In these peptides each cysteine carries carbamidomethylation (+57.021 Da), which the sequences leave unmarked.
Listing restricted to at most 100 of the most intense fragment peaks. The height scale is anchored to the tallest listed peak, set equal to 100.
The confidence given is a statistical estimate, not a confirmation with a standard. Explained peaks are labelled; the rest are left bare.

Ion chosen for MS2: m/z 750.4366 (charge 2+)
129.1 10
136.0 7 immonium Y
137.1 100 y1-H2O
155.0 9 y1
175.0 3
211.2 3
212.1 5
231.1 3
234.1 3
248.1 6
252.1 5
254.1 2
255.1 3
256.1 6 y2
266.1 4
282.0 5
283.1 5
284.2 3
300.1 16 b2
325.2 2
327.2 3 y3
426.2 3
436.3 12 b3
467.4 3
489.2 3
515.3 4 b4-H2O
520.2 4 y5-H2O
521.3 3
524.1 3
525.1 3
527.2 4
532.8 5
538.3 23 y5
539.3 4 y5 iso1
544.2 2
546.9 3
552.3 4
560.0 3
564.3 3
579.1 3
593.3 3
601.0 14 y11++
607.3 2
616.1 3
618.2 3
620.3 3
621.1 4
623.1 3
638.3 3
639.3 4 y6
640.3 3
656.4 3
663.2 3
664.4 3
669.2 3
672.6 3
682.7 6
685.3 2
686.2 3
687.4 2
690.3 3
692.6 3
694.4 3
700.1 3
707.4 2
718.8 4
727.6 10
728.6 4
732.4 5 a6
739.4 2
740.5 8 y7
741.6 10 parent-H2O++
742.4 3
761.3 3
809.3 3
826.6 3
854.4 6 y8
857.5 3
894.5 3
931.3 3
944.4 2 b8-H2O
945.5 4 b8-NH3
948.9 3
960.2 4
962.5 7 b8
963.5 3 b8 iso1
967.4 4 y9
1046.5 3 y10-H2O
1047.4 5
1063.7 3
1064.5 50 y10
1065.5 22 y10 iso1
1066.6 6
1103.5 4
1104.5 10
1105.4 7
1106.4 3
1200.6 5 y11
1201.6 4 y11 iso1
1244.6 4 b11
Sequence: K(+8.01)YK(+8.01)PLNTTPNATK(+8.01)
P(correct): 99%
Modifications: a heavy SILAC label on K1, a heavy SILAC label on K3 and a heavy SILAC label on K13; Elemental formula: C48[13C]18H110N12[15N]6O20; Precursor mass error: +1.1 ppm; Backbone bonds with an ion: 10 of 12; From protein: Serine/threonine-protein phosphatase 1 regulatory subunit 10 (PPP1R10, Q96QC0); Position in protein: 262-274; Observed mass: 1498.859 Da

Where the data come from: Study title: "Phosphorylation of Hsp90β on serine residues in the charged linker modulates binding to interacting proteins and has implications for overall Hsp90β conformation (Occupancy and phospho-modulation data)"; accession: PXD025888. organism=Homo sapiens. Instrument of acquisition: Orbitrap Fusion. The fragment scans are low resolution (about ±0.5 m/z).